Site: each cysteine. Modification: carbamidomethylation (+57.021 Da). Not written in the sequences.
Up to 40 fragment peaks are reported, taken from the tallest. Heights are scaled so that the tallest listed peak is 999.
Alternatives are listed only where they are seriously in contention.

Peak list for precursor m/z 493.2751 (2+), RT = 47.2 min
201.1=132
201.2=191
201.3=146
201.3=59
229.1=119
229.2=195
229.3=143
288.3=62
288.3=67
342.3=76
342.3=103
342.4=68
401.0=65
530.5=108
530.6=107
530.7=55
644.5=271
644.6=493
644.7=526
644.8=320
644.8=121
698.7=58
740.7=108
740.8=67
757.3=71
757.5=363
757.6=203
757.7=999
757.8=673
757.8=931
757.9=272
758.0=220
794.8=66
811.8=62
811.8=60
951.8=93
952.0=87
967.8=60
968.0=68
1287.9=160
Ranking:
1) DIINNQLR: moderate
Measured neutral mass: 984.536 Da
Fragment annotation:
y(2)	288.3
y(4)	530.5
y(5)	644.7
y(6)	757.7
b(2)	229.2
b(3)	342.3
b(6)	698.7
b(7)	811.8
y(6)-NH3	740.7
b(7)-NH3	794.8
a(2)	201.2

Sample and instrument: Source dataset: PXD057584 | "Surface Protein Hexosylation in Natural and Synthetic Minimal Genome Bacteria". Species listed for the study: Mycoplasmoides genitalium G37 and Mycoplasma mycoides subsp. capri str. GM12. Stationary-phase cells grown in SP4 with maltose, PBS-washed, osmotically lysed, membranes pelleted at 36,000 x g; Rapigest, reduction/alkylation, trypsin/Lys-C digest, C18 cleanup; nanoLC C18 on Orbitrap Velos Pro, top-18 CID DDA. Sample details: strain: JCVI-Syn3A; material: membrane-enriched cell fraction; genotype: synthetic minimal genome; medium: SP4 medium with 3 mg/mL maltose; time: stationary phase; extract: trypsin/Lys-C digest, C18 cleanup. The protein sample was treated with trypsin for digestion. The spectra were recorded on LTQ Orbitrap Velos Pro. MS2 resolution: low (0.5 m/z tolerance).